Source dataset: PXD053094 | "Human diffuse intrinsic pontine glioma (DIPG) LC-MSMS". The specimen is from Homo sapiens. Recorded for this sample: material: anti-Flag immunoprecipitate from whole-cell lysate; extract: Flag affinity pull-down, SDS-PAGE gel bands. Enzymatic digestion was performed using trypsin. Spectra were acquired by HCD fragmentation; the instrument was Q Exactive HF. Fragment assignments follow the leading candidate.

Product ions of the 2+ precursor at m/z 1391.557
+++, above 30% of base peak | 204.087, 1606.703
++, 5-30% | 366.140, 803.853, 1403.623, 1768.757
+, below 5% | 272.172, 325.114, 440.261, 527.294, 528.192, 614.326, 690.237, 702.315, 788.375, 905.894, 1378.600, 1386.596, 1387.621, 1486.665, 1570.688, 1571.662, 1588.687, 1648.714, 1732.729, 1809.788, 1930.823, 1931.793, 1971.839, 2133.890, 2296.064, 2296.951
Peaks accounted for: 272.172 y2 +PR | 440.261 y4 +PA | 527.294 y5 +S | 614.326 y6 +S | 788.375 y7 +C(+71.04) | 204.087 oxonium HexNAc | 366.140 oxonium HexHexNAc | 528.192 oxonium Hex2HexNAc | 702.315 Y0(2+) | 803.853 Y1(2+) | 1403.623 Y0 | 1606.703 Y1 | 1809.788 Y2 | 1971.839 Y3 | 2133.890 Y4
Sequence: VESGEN(+1378.48)C(+71.04)SSPAPR - high
PTMs: an N-glycan of composition HexNAc2Hex6 on N6 and propionamide on C7
Elemental formula: C107H176N20O63S
Share of listed intensity explained: 82%
Bonds covered: 5 of 12
Species: Homo sapiens
Observed mass: 2781.099 Da